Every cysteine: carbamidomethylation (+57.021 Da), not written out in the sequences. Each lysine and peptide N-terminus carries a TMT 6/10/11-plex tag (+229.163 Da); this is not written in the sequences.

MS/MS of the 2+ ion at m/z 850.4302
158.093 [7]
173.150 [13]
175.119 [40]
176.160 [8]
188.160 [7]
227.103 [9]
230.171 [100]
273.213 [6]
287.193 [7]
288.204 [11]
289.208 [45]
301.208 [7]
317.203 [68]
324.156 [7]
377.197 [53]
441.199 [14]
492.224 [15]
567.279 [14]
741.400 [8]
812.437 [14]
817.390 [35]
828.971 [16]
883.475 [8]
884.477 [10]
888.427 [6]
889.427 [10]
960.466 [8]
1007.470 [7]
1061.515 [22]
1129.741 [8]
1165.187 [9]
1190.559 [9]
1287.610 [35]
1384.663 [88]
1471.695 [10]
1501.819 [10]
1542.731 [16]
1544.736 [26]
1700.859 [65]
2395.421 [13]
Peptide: SPPETAAPVEDMAR, 0.99
PTMs: only the fixed ones; Precursor error: +0.5 ppm; Intensity explained: 50%; Bond coverage: 7 of 13; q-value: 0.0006; Neutral mass: 1698.846 Da; Stretches of unproven order: P2-T5, P8-E10, M12-A13
Ion assignments: 158.093 y1-NH3, 175.119 y1, 230.171 cleaved tag, 289.208 a1, 317.203 b1, 324.156 int. PPE, 377.197 y3, 441.199 int. PVED, 492.224 y4, 567.279 int. PPETAA, 741.400 b5, 812.437 b6, 817.390 y7, 883.475 b7, 888.427 y8

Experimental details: organism=Homo sapiens. Conditions of this sample: strain: iPSC line with NKX2-1 GFP and SFTPC tdTomato reporters; material: iPSC-derived alveolar epithelial type 2 cells; genotype: doxycycline-inducible KRAS G12D in AAVS1; extract: whole proteome; tmt mix: doxycycline vs vehicle. enzyme=trypsin. Instrument: Q Exactive HF-X. These are deconvoluted peaks, so an ion of higher charge, the precursor included, can appear at its 1+ m/z.